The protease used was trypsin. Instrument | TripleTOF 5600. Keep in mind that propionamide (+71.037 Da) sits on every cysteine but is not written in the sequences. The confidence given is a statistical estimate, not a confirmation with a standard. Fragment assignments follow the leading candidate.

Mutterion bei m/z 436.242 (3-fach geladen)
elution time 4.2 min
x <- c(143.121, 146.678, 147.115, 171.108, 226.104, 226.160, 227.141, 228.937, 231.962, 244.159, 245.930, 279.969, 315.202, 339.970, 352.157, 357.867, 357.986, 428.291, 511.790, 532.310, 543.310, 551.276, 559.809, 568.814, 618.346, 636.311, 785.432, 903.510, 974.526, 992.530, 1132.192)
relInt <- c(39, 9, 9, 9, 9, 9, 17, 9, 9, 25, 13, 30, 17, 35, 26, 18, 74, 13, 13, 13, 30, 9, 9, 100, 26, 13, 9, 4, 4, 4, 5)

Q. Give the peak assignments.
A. {"147.12": "y1", "315.20": "y3", "428.29": "y4", "543.31": "y5", "568.81": "y10++", "618.35": "y11++", "636.31": "b6", "992.53": "b9", "227.14": "y2-NH3", "559.81": "y10-H2O++", "974.53": "b9-H2O", "143.12": "a2"}

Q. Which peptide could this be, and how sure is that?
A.
1. AVDHVNKDIAPK (confidence 99%)

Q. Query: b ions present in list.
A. b6 and b9.

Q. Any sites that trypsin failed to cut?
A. 1, after K7.

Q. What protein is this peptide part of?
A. Beta-enolase (A0A8C4E093), residues 92 to 103; number of other genes with the same peptide: 3.

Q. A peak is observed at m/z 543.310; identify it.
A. m/z 543.310 represents y5, namely the last 5 residues (DIAPK), charge 1+.